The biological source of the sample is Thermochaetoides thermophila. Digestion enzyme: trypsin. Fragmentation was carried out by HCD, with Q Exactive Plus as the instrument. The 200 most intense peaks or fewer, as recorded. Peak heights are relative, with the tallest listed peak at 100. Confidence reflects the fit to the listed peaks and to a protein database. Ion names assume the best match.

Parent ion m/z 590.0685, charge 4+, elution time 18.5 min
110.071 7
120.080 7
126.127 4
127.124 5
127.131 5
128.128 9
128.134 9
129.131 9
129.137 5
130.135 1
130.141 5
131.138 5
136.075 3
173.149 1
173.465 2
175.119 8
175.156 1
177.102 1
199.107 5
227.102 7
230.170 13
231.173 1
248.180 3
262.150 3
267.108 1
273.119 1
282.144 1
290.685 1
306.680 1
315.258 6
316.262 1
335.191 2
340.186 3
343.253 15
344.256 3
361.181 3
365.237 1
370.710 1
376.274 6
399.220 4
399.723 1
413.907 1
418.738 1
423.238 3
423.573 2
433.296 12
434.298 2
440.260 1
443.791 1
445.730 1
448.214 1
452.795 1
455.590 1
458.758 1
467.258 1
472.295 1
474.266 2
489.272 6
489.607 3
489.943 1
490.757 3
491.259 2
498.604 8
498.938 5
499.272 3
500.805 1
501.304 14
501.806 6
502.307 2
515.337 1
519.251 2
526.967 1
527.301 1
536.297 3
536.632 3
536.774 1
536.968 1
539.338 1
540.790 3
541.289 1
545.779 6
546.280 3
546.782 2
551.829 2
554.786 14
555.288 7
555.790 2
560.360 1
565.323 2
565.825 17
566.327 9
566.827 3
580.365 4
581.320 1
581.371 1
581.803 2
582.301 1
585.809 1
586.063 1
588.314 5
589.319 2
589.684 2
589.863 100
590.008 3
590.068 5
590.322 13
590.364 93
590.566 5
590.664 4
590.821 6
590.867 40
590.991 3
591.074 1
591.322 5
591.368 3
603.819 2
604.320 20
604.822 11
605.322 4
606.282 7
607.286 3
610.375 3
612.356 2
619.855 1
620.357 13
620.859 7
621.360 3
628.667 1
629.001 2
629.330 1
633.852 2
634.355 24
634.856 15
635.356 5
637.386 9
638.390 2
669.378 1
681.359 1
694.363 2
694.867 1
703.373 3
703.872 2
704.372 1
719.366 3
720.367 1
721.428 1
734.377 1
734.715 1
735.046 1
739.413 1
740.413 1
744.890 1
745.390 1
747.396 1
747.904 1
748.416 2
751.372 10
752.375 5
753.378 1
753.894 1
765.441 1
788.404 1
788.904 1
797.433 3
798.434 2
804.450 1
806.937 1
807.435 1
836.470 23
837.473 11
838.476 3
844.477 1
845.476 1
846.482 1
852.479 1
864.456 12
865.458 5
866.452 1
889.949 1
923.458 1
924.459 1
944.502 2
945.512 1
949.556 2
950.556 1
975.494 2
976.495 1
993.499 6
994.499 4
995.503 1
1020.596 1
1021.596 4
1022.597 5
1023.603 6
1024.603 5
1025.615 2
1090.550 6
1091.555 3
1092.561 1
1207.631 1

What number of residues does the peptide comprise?
Peptide length = 16 residues.

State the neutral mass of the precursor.
2356.245 Da; that is (m/z − 1.00728) times 4.

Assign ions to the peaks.
y1 +R 175.119, y3 +AD 361.181, y4 +I 474.266, y5 +N 588.314, y6 +Y 751.372, y7 +L 864.456, y8 +E 993.499, y9 +P 1090.550, y9^2+ 545.779, b1 +[TMT6plex]-L 343.253, b2 +E 472.295, b4^2+ +GK[TMT6plex] 443.791, b5^2+ +N[Deamidated] 501.304, b6^2+ +E 565.825, b7^2+ +H 634.355, b7^3+ 423.238, b8^3+ +P 455.590, b9^2+ +E 747.396, b9^3+ 498.604, b10^3+ +L 536.297, b12^3+ +YN 628.667, y2-NH3 273.119, y8-H2O 975.494, y9-H2O^2+ 536.774, a1 315.258, precursor-NH3^4+ 585.809, precursor^4+ 590.068, internal PEL 340.186, immonium H 110.071, immonium Y 136.075, whole tag 230.170, tag reporter 126.127, tag reporter 127.124, tag reporter 127.131, tag reporter 128.128, tag reporter 128.134, tag reporter 129.131, tag reporter 129.137, tag reporter 130.135, tag reporter 130.141, tag reporter 131.138, whole tag M+1 231.173, a1 M+1 316.262, b1 M+1 344.256, b7^3+ M+1 423.573, b9^3+ M+1 498.938, b9^3+ M+2 499.272, b5^2+ M+1 501.806, b5^2+ M+2 502.307, b10^3+ M+1 536.632, b10^3+ M+2 536.968, y9^2+ M+1 546.280, y9^2+ M+2 546.782, b6^2+ M+1 566.327, b6^2+ M+2 566.827, precursor-NH3^4+ M+1 586.063, y5 M+1 589.319, precursor^4+ M+1 590.322, b12^3+ M+1 629.001, b12^3+ M+2 629.330, b7^2+ M+1 634.856, b7^2+ M+2 635.356, b9^2+ M+1 747.904, y6 M+1 752.375, y6 M+2 753.378, y7 M+1 865.458, y8-H2O M+1 976.495, y8 M+1 994.499, y8 M+2 995.503, y9 M+1 1091.555, y9 M+2 1092.561

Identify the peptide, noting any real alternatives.
[TMT6plex]-LEGK[TMT6plex]N[Deamidated]EHPELYNIADR
Probability: 0.99

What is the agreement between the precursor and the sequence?
Using the theoretical m/z of 590.0680, one obtains an error of +0.9 ppm.

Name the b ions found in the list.
b1, b2, b4, b5, b6, b7, b8, b9, b10 and b12.

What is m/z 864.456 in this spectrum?
The peak at m/z 864.456 is y7: the last 7 residues (LYNIADR), charge 1+.

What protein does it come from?
Hydrolase-like protein (CTHT_0049390, G0SB94, Chaetomium thermophilum), residues 384 to 399.